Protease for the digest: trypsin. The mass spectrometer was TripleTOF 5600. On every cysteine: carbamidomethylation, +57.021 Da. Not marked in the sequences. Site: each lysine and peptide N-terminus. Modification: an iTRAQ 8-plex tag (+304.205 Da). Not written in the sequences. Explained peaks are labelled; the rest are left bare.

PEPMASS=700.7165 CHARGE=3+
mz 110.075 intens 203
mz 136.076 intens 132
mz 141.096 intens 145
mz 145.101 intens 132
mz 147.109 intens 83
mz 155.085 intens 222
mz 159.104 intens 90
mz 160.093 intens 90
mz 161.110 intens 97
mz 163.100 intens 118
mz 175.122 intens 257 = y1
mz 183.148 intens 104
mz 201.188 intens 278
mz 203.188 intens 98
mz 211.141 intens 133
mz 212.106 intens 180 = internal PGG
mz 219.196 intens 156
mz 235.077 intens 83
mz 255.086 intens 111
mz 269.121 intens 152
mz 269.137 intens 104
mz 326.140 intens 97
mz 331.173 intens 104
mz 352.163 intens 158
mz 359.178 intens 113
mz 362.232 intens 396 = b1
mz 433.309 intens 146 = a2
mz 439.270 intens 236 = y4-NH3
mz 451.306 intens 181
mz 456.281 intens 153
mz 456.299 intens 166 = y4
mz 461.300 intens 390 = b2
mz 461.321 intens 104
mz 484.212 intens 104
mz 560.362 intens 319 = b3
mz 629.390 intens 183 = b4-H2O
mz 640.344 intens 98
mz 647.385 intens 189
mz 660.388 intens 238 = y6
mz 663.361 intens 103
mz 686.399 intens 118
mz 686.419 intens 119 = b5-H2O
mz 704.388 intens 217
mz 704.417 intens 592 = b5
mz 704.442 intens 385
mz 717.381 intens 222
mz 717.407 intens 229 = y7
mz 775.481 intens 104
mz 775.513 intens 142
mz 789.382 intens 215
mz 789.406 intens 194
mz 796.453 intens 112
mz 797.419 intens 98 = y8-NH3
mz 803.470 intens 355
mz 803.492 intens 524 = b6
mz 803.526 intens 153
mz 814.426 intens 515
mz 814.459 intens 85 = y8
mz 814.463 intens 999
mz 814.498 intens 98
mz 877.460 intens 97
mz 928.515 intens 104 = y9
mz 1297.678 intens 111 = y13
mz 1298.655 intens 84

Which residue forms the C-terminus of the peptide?
R, that is, arginine.

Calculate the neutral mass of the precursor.
Using (m/z − 1.00728) × 3, the mass is 2099.128 Da.

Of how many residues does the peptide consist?
A total of 19 residues.

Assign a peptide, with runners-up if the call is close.
GVVSGVPGNTNPGGFPIAR (high)

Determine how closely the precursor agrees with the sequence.
By calculation the m/z is 700.7216, which means an error of -7.3 ppm.